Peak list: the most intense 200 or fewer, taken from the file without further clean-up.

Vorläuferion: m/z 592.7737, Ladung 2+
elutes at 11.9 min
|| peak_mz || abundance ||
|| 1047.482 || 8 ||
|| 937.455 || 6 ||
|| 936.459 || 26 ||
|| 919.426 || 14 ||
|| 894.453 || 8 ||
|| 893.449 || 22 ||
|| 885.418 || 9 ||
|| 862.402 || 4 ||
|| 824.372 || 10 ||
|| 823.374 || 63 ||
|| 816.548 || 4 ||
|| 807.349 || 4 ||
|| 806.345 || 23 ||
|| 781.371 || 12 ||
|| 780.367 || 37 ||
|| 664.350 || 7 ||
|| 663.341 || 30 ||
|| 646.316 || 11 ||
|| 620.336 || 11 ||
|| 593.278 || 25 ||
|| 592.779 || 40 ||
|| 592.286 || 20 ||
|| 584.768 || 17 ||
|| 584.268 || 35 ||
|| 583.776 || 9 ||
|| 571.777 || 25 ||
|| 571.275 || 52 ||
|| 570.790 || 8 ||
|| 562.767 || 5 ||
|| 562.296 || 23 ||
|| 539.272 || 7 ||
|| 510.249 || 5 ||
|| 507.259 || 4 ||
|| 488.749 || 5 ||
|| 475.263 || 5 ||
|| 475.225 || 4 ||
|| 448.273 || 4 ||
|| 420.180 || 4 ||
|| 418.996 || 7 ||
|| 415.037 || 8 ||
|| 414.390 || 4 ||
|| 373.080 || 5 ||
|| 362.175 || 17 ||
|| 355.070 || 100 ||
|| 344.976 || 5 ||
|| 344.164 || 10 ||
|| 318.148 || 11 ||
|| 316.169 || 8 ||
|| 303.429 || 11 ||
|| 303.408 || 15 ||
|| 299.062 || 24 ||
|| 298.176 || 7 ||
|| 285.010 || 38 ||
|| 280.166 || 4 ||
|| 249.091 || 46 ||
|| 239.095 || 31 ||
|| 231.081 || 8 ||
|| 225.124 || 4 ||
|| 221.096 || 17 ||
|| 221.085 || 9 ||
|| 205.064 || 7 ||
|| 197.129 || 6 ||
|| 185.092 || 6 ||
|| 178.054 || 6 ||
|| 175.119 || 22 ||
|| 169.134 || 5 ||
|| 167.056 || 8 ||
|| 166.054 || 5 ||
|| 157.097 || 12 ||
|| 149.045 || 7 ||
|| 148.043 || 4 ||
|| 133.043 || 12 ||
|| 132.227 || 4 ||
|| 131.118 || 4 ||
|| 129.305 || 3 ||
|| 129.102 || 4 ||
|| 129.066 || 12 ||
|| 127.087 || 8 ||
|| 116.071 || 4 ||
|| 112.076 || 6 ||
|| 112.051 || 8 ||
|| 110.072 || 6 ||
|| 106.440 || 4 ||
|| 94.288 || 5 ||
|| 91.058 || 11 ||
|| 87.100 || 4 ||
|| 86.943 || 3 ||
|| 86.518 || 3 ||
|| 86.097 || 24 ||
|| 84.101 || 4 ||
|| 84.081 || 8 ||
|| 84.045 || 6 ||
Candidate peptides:
#1 M(ox)TLC(cam)TSK(carb)ER	90%
Formula: C45H81N15O18S2 | Calculated monoisotopic mass: 1183.5325 Da | Mass error: +0.3 ppm | Bond coverage: 6 of 8 | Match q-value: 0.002 | Order not fixed by the main ion series: M1-T2, K7-E8
Interpreted peaks: y_1 (175.119), y_3 (475.263), y_4 (562.296), y_5 (663.341), y_6 (823.374), y_7 (936.459), b_2 (249.091), b_3 (362.175), y_5-NH3 (646.316), y_6-NH3 (806.345), y_7-NH3 (919.426), y_8-H2O^2 (510.249), b_2-CH4SO (185.092), b_2-H2O (231.081), b_3-CH4SO (298.176), b_3-H2O (344.164), a_2 (221.096), parent^2 (592.779), immonium E-H2O (84.045), immonium L/I (86.097), immonium C(cam) (133.043), immonium L/I isotope (87.100), parent^2 isotope (593.278), y_5 isotope (664.350), y_6-NH3 isotope (807.349), y_6 isotope (824.372), y_7 isotope (937.455)

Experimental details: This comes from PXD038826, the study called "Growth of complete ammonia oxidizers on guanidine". This sample is of Candidatus Nitrospira inopinata origin. The digesting enzyme was trypsin. Spectra were recorded on Q Exactive HF using HCD fragmentation.